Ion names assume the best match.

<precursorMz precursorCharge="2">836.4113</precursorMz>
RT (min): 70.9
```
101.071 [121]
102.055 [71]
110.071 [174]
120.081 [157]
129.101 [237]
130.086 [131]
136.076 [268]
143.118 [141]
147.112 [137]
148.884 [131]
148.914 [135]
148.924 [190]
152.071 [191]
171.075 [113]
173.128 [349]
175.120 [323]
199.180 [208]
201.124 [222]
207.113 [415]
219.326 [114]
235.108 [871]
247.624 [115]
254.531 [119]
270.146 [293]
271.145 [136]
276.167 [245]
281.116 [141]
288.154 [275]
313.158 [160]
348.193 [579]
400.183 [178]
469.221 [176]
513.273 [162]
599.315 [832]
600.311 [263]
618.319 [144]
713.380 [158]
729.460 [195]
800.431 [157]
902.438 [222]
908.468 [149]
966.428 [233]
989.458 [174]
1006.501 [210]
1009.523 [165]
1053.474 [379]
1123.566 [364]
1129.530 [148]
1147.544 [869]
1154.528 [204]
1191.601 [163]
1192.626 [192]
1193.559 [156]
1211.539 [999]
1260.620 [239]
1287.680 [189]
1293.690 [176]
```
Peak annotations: 102.055 is E immonium | 120.081 is F immonium | 136.076 is Y immonium | 175.120 is y1 | 207.113 is a2 | 235.108 is b2 | 276.167 is y2 | 348.193 is b3 | 599.315 is y5 | 902.438 is y8-CH4SO | 966.428 is y8 | 1053.474 is y9 | 1147.544 is y11-CH4SO | 1154.528 is y10 | 1211.539 is y11 | 1260.620 is y12-CH4SO
Likeliest peptide: SFLIGTSGYM[Oxidation]PPETR [very likely, 90%]
Modifications: oxidation on M10
Elemental formula: C74H114N18O24S
Intensity explained: 48%
Bonds covered: 9 of 14

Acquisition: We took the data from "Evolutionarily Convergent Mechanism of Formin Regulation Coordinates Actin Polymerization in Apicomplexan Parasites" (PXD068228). The material is from Toxoplasma gondii ME49. Sample details: strain: ME49; extract: in-gel tryptic digest. Proteins were digested with trypsin. The data come from Orbitrap Eclipse.